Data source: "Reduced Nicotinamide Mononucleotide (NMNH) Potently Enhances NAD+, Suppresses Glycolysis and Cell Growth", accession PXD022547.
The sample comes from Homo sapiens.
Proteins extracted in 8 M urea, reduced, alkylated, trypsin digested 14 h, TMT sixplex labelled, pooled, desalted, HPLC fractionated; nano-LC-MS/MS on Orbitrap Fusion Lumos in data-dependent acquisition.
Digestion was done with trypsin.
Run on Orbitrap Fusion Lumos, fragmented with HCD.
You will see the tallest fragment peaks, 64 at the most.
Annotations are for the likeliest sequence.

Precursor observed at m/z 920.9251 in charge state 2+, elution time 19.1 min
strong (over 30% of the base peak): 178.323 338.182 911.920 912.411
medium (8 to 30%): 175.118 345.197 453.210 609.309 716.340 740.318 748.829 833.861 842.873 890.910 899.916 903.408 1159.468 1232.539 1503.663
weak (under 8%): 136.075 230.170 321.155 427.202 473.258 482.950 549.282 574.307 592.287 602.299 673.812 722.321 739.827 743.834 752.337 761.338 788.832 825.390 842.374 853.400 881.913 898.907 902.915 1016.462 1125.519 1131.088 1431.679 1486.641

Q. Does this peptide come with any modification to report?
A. Affirmative: a TMT 6/10/11-plex tag on the N-terminus.

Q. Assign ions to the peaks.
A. 136.075: Imm-Y, 175.118: y(1), 230.170: whole tag, 321.155: y(2)-17, 338.182: y(2), 345.197: b(1), 453.210: y(3), 473.258: b(2), 574.307: a(3), 592.287: y(4)-17, 602.299: b(3), 609.309: y(4), 716.340: b(4), 739.827: y(11)-18^2, 740.318: y(11)-17^2, 748.829: y(11)^2, 752.337: b(10)^2, 825.390: y(6), 833.861: b(11)^2, 853.400: b(5), 911.920: precursor-18^2, 912.411: precursor-17^2, 1016.462: b(6), 1125.519: y(8), 1232.539: b(8), 1486.641: b(10)-17, 1503.663: b(10)

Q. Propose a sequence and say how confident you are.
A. (tmt)-DQENHYTDRDYR (high, 99%)

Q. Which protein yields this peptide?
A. Nuclear speckle splicing regulatory protein 1 (NSRP1, Q9H0G5), residues 327 to 338.

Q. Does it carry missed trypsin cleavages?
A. Missed cleavages: 1; C-terminal to R9.